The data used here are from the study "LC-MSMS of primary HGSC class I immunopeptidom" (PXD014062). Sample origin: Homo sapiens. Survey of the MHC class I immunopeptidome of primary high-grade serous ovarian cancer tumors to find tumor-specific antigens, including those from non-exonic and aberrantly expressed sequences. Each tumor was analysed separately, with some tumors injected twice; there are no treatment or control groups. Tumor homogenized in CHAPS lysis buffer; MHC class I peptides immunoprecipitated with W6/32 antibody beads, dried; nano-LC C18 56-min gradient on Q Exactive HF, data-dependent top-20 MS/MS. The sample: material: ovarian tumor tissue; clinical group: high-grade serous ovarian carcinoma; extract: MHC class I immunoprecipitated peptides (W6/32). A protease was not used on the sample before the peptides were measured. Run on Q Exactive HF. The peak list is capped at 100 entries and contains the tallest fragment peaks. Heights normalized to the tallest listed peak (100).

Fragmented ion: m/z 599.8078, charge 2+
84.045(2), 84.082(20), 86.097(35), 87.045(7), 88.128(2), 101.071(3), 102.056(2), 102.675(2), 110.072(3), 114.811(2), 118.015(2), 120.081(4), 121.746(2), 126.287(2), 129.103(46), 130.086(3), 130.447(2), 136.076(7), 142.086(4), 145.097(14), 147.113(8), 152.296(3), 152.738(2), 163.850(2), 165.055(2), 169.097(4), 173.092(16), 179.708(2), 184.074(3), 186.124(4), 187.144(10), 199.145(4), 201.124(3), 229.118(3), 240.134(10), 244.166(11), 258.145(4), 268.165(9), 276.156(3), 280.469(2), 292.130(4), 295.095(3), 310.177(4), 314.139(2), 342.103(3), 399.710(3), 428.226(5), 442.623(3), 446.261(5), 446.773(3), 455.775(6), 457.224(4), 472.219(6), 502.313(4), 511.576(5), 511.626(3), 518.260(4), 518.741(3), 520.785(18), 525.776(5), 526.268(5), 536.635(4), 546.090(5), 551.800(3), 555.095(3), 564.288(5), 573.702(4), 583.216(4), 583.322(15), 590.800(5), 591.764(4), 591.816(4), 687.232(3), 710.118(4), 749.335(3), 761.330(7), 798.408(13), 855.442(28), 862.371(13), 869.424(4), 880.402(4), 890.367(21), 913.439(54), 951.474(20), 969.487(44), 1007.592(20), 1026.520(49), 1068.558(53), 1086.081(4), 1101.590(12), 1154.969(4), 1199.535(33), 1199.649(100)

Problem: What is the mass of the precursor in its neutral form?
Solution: 1197.601 Da, which is the difference m/z − 1.00728 multiplied by 2.

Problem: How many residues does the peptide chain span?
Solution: It contains 11 residues.

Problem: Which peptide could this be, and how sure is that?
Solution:
1. ATIDSQHGIEK (0.99)

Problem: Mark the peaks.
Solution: 147.113 [y1], 276.156 [y2], 446.261 [y4], 583.322 [y5], 798.408 [y7], 399.710 [y7^2], 913.439 [y8], 457.224 [y8^2], 1026.520 [y9], 564.288 [y10^2], 173.092 [b2], 129.103 [y1-H2O], 130.086 [y1-NH3], 258.145 [y2-H2O], 268.165 [b3-H2O], 145.097 [a2], 590.800 [precursor-H2O^2], 84.045 [E-H2O immonium], 84.082 [K-NH3 immonium], 86.097 [L/I immonium], 101.071 [Q immonium], 102.056 [E immonium], 110.072 [H immonium]

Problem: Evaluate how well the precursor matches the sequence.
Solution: We calculate m/z 599.8068, so the error is +1.7 ppm.

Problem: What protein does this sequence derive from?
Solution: von Willebrand factor A domain-containing protein 5A (VWA5A, O00534), residues 184 to 194.

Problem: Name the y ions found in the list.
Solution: y1, y2, y4, y5, y7, y8, y9 and y10.

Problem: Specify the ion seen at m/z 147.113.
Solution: m/z 147.113 is labelled y1, which refers to the last residue (K), charge 1+.